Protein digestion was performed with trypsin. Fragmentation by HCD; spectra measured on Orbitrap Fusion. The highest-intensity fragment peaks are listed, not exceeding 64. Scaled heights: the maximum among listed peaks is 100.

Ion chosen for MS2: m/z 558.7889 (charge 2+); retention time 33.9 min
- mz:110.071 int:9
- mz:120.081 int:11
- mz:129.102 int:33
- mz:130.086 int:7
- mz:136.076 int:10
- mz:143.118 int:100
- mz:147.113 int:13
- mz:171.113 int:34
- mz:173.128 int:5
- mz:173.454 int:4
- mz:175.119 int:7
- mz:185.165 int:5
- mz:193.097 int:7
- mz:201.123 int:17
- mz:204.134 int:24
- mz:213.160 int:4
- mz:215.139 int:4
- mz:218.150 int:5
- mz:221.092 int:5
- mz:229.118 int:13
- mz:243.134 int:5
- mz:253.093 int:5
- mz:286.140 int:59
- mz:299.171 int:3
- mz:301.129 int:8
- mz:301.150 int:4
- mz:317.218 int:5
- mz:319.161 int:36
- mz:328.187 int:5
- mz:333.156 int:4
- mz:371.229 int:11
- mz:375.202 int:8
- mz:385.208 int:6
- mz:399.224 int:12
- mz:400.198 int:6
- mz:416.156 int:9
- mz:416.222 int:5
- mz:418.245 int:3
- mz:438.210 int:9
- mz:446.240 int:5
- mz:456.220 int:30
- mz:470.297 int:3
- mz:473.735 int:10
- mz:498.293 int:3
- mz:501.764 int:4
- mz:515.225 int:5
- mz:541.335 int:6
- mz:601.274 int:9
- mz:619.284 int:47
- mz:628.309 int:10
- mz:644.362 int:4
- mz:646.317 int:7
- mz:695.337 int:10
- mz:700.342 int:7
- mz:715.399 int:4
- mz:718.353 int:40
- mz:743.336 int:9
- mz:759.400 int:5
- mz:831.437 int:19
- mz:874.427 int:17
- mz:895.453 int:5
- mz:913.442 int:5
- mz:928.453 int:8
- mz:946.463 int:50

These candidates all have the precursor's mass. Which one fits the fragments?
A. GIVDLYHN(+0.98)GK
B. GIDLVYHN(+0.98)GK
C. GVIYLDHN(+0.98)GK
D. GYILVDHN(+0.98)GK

Option: B; peptide: GIDLVYHN(+0.98)GK.

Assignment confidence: 0.99
Annotated peaks: 110.071 imm. H, 129.102 y1-H2O+, 130.086 y1-NH3+, 136.076 imm. Y, 143.118 a2+, 147.113 y1+, 171.113 b2+, 185.165 internal-LV-CO, 201.123 internal-ID-CO, 204.134 y2+, 213.160 internal-LV, 229.118 internal-ID, 253.093 internal-HN(+0.98), 286.140 b3+, 301.129 internal-YH, 301.150 y3-H2O+, 319.161 y3+, 328.187 internal-DLV, 371.229 a4+, 399.224 b4+, 400.198 internal-VYH, 416.156 internal-YHN(+0.98), 416.222 y7++, 438.210 y4-H2O+, 456.220 y4+, 470.297 a5+, 473.735 y8++, 498.293 b5+, 515.225 internal-VYHN(+0.98), 619.284 y5+, 718.353 y6+, 831.437 y7+, 913.442 b8+, 928.453 y8-H2O+, 946.463 y8+